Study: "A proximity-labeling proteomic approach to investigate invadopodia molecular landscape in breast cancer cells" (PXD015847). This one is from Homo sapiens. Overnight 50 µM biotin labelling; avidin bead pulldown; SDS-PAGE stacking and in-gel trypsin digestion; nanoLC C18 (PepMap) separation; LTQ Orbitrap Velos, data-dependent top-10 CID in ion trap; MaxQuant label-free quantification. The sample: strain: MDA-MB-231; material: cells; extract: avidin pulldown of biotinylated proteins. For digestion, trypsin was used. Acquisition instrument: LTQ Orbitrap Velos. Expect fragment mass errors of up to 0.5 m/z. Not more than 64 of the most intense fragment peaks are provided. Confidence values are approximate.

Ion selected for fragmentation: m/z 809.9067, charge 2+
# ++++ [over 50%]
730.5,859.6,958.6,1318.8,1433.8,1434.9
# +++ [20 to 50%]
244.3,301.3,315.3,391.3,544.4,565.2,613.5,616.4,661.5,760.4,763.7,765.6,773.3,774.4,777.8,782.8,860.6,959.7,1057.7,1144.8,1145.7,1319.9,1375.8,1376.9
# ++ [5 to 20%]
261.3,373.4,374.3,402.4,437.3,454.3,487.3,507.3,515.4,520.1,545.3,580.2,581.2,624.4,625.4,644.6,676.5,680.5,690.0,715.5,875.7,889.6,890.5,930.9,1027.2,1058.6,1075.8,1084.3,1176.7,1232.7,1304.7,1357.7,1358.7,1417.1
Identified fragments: 244.3 -> y2+; 315.3 -> y3+; 730.5 -> y6+; 859.6 -> y7+; 958.6 -> y8+; 1057.7 -> y9+; 1144.8 -> y10+; 616.4 -> y11++; 1318.8 -> y12+; 1433.8 -> y13+; 301.3 -> b2+; 661.5 -> b6+; 760.4 -> b7+; 889.6 -> b8+; 1075.8 -> b9+; 1176.7 -> b10+; 1304.7 -> b11+; 1375.8 -> b12+; 1357.7 -> b12-H2O+; 1358.7 -> b12-NH3+; 544.4 -> y5+ or b5-H2O+; 860.6 -> y7+ 13C; 959.7 -> y8+ 13C; 1145.7 -> y10+ 13C; 1319.9 -> y12+ 13C; 1376.9 -> b12+ 13C; 1434.9 -> y13+ 13C
Leading candidate: [+57.0215]-KDSSSVVEWTQAPK, medium; alternatively K[+57.0215]DSSSVVEWTQAPK, very low
The site of the modification is ambiguous.
From protein: TBC1 domain family member 15 (TBC1D15, Q8TC07)
Protein's organism: Homo sapiens